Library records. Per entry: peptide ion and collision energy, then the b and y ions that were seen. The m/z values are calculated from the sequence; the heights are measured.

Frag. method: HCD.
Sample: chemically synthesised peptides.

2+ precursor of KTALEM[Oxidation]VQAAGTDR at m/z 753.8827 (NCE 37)
(175.119, 100) [y1]
(230.150, 19) [b2]
(290.146, 8) [y2]
(301.187, 10) [b3]
(414.271, 18) [b4]
(448.215, 35) [y4]
(519.252, 43) [y5]
(543.314, 10) [b5]
(590.289, 64) [y6]
(690.349, 8) [b6]
(718.348, 86) [y7]
(817.416, 76) [y8]
(917.476, 8) [b8]
(964.452, 33) [y9]
(1093.494, 31) [y10]
(1206.578, 20) [y11]
(1277.615, 20) [y12]
(1378.663, 8) [y13]

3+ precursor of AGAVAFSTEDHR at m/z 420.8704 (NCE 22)
(129.066, 21) [b2]
(156.593, 1) [y2++]
(175.119, 2) [y1]
(200.103, 26) [b3]
(214.106, 1) [y3++]
(278.627, 1) [y4++]
(299.171, 13) [b4]
(312.178, 13) [y2]
(329.151, 4) [y5++]
(370.208, 3) [b5]
(372.667, 16) [y6++]
(427.205, 5) [y3]
(446.201, 39) [y7++]
(481.720, 100) [y8++]
(517.277, 1) [b6]
(531.254, 45) [y9++]
(556.247, 8) [y4]
(566.773, 36) [y10++]
(595.283, 60) [y11++]
(657.295, 13) [y5]
(744.327, 36) [y6]
(891.396, 16) [y7]
(962.433, 10) [y8]

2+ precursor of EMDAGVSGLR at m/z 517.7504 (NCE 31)
(175.119, 10) [y1]
(261.090, 5) [b2]
(288.203, 3) [y2]
(345.224, 13) [y3]
(376.117, 4) [b3]
(432.257, 74) [y4]
(531.325, 21) [y5]
(588.346, 100) [y6]
(659.383, 41) [y7]
(774.410, 77) [y8]
(905.451, 4) [y9]